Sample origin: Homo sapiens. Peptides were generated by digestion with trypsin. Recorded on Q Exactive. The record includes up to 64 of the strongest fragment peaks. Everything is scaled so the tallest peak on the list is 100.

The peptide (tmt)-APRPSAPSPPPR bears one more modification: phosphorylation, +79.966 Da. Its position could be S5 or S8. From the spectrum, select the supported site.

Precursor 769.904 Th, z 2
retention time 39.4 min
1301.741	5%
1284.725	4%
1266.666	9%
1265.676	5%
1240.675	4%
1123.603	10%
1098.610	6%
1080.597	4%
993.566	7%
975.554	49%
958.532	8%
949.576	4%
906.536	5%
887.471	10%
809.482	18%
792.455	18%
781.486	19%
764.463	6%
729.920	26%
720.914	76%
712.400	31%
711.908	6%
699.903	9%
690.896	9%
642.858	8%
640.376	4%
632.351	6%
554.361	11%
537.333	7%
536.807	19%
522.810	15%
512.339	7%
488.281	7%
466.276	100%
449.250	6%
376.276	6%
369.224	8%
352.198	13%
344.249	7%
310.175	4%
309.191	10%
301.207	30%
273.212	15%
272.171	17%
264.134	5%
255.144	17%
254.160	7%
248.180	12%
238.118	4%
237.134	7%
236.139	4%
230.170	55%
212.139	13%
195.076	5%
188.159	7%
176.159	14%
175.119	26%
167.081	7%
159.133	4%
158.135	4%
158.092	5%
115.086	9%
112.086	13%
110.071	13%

The fragment evidence, b6 at 809.482 and b7 at 906.536, agrees with S8 but not with S5. The modification resides on S8; written in full, (tmt)-APRPSAPS(ph)PPPR.

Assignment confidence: firm, 99%
Explained peaks: y1 = 175.119; y2 = 272.171; y3 = 369.224; y4 = 466.276; b1 = 301.207; b3 = 554.361; b6 = 809.482; b7 = 906.536; y1-NH3 = 158.092; y2-H2O = 254.160; y2-NH3 = 255.144; y3-NH3 = 352.198; y4-NH3 = 449.250; y6-H3PO4 = 632.351; y9-H3PO4 = 887.471; b3-NH3 = 537.333; b6-NH3 = 792.455; b8-H3PO4 = 975.554; b8-H3PO4^2 = 488.281; b9-H3PO4^2 = 536.807; a1 = 273.212; a6 = 781.486; prec-H3PO4^2 = 720.914; imm. R-NH3 = 112.086; tag ion = 230.170